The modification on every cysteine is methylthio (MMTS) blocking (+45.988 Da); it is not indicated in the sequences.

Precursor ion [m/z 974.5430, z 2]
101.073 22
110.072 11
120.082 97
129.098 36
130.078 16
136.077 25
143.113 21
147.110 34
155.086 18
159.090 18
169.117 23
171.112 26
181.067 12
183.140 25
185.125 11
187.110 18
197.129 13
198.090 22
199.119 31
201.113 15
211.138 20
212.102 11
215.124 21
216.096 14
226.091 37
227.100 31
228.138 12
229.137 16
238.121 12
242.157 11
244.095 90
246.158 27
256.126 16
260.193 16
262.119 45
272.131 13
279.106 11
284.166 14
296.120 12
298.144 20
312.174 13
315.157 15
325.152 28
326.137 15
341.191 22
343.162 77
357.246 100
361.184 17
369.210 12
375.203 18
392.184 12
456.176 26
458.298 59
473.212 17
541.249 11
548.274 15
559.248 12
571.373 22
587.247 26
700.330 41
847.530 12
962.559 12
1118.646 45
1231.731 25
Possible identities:
* QDVFNLLGVDYIITPLK | near certain, 99%
Mods: none | Chemical formula: C92H146N20O26 | Calculated monoisotopic mass: 1947.0717 Da | Bonds covered: 11 of 16 | Residues whose order the peaks leave open: Q1-D2, F4-L6, G8-V9, Y11-I12
Peak identities: immonium F (120.08); immonium Y (136.08); y1 (147.11); internal-LG (171.11); a2 (216.10); b2 (244.10); y2 (260.19); internal-FN (262.12); b3-H2O (325.15); b3-NH3 (326.14); b3 (343.16); y3 (357.25); internal-FNL (375.20); internal-DYI (392.18); y4 (458.30); b4-NH3 (473.21); y5 (571.37); b5-NH3 (587.25); b6-NH3 (700.33); y7 (847.53); y8 (962.56); y10 (1118.65); y11 (1231.73)

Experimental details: Material from Solanum tuberosum was analysed. The study compares tuber proteomes of potato cultivars and diploid Solanum hybrid clones that are highly resistant or susceptible to the soft-rot bacterium Dickeya solani. Tubers were wounded and inoculated with bacteria, mock-inoculated with water, or left intact, and sampled 8 hours later for label-free proteomics. The sample: material: tuber tissue. Proteins were proteolysed with trypsin. Spectra were acquired on Q Exactive.